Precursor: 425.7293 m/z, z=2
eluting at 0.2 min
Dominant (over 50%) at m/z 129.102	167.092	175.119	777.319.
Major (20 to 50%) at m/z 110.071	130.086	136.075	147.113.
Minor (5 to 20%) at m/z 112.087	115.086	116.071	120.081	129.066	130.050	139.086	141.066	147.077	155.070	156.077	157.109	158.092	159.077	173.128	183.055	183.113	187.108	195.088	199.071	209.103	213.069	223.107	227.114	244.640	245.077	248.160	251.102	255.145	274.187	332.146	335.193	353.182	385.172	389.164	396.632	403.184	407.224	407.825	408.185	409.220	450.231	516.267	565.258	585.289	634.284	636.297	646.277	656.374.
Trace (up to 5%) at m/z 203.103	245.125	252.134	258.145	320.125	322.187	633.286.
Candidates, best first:
- (+57.02)-HHAISTK, probability 65%
- H(+57.02)HAISTK, probability 25%
Localization is not certain.
Explained peaks (first sequence): {"110.071": "immonium H", "129.102": "y_1-H2O", "130.086": "y_1-NH3", "147.113": "y_1", "167.092": "a_1", "195.088": "b_1", "248.160": "y_2", "322.187": "internal HAI", "332.146": "b_2", "335.193": "y_3", "385.172": "b_3-H2O", "403.184": "b_3", "409.220": "internal HAIS", "516.267": "b_4", "585.289": "b_5-H2O", "656.374": "y_6"}

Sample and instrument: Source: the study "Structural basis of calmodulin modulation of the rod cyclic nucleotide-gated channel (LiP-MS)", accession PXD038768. The sample is from Bos taurus. Rod outer segments in LiP buffer, calmodulin titration, 5 min proteinase K or water, boiled, deoxycholate, TCEP/iodoacetamide, trypsin/Lys-C, C18 cleanup; Easy-nLC 1200 C18 120 min gradient, Orbitrap Exploris 480, 41-window DIA; pooled DDA for library. Sample details: material: rod outer segment membranes. Digestion was done with trypsin. Instrument = Orbitrap Exploris 480; fragmentation = HCD.